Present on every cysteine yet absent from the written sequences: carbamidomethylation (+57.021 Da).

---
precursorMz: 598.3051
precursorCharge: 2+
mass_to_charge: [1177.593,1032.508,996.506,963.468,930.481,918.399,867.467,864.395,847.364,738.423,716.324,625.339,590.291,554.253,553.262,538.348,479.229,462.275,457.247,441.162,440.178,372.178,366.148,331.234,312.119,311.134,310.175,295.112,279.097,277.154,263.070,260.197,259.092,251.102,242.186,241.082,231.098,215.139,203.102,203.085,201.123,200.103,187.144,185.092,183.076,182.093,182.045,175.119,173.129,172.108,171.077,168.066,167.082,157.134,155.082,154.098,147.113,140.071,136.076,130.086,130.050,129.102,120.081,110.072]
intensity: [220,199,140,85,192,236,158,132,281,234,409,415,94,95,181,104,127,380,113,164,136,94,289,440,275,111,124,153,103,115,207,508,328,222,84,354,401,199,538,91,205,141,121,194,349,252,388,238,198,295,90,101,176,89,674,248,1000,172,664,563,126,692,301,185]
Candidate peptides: {"QAEELYMALK": 0.99}
Mods: none
Bond coverage: 8 of 9
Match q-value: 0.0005
Observed mass: 1194.596 Da
Residues the ladder does not order: Q1-A2
Fragment annotation:
  147.113 y1
  129.102 y1-H2O
  136.076 immonium Y
  130.086 y1-NH3
  260.197 y2
  331.234 y3
  625.339 y5
  716.324 b6-H2O
  231.098 int. EE-CO
  462.275 y4
  241.082 int. EE-H2O
  183.076 b2-NH3
  259.092 int. EE
  172.108 a2
  366.148 int. YMA
  847.364 b7-H2O
  312.119 b3-NH3
  182.093 b2-H2O
  918.399 b8-H2O
  738.423 y6
  553.262 b5-H2O
  441.162 b4-NH3
  867.467 y7
  295.112 int. YM
  200.103 b2
  996.506 y8
  440.178 b4-H2O
  479.229 int. LYMA
  277.154 int. LY
  311.134 b3-H2O
  372.178 int. EEL
  203.085 int. MA
  242.186 y2-H2O

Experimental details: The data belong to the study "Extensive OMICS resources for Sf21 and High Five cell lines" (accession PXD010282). The study covers Spodoptera frugiperda and Trichoplusia ni. Recorded for this sample: strain: Sf21; material: cells; extract: tryptic peptides, high pH reversed-phase prefractionated; method: MaxQuant Andromeda peak list, HCD FTMS. The protease here was trypsin. Fragment peaks have been charge-reduced to 1+ wherever their charge could be determined.